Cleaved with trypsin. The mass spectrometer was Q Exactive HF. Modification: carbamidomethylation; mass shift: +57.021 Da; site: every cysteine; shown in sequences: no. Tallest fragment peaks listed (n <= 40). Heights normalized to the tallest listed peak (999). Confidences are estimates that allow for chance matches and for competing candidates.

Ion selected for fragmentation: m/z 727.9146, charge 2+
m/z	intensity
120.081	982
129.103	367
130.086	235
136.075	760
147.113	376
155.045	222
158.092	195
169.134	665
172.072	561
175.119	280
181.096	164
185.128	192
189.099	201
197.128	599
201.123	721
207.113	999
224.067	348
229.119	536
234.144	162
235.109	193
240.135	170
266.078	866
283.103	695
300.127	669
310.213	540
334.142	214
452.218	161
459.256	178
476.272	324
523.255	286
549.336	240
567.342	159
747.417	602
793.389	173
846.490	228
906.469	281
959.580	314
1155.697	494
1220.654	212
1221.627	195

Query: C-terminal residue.
The residue is lysine (K).

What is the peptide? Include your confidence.
1. NGQPVLVGTISIEK, 0.99

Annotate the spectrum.
m/z 283.10: b3-NH3
m/z 300.13: b3
m/z 747.42: y7
m/z 172.07: b2
m/z 310.21: int PVL
m/z 1155.70: y11
m/z 147.11: y1
m/z 129.10: y1-H2O
m/z 476.27: y4
m/z 959.58: y9
m/z 130.09: y1-NH3
m/z 846.49: y8
m/z 155.05: b2-NH3